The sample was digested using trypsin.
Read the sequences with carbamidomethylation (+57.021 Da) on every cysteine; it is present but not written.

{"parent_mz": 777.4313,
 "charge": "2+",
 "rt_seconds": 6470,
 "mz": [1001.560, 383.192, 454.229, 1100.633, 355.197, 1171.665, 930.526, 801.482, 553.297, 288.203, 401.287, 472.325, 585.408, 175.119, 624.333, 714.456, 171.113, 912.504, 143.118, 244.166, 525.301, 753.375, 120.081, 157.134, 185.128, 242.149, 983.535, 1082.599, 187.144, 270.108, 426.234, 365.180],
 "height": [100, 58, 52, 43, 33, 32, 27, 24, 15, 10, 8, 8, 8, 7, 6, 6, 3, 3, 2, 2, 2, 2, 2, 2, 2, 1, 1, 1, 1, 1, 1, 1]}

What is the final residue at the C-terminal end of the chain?
It is arginine (R).

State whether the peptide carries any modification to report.
Yes, it bears cyclisation to pyroglutamate on the N-terminus.

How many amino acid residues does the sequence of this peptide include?
It has 15 residues.

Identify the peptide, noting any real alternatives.
* [Gln->pyro-Glu]-QSAIAVAESELAILR, probability 0.99

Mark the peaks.
1001.560 [y9], 383.192 [b4], 454.229 [b5], 1100.633 [y10], 355.197 [a4], 1171.665 [y11], 930.526 [y8], 801.482 [y7], 553.297 [b6], 288.203 [y2], 401.287 [y3], 472.325 [y4], 585.408 [y5], 175.119 [y1], 624.333 [b7], 714.456 [y6], 171.113 [AV internal], 143.118 [AV-CO internal], 525.301 [a6], 753.375 [b8], 157.134 [AI-CO internal], 185.128 [AI internal], 242.149 [AVA internal], 270.108 [b3], 426.234 [a5], 365.180 [b4-H2O]

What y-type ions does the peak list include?
y1, y2, y3, y4, y5, y6, y7, y8, y9, y10 and y11.

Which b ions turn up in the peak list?
b3, b4, b5, b6, b7 and b8.